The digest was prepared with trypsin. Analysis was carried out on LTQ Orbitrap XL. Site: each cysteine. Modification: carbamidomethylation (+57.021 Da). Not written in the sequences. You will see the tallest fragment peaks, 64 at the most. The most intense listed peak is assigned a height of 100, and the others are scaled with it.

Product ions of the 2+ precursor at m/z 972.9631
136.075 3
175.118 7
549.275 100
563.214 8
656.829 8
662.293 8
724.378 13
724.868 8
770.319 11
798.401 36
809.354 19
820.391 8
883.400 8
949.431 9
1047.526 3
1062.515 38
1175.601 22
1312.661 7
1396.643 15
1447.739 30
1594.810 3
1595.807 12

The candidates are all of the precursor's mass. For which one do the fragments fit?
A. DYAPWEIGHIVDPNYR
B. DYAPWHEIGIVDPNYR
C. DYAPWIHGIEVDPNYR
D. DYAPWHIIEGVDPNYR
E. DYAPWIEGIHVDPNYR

Answer D: DYAPWHIIEGVDPNYR.

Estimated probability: 99%
Fragment matches: 175.118 = y1; 549.275 = y4; 820.391 = y7; 949.431 = y8; 1062.515 = y9; 1175.601 = y10; 1312.661 = y11; 656.829 = y11++; 1595.807 = y13; 798.401 = y13++; 770.319 = b6; 883.400 = b7; 1396.643 = b12; 136.075 = imm(Y)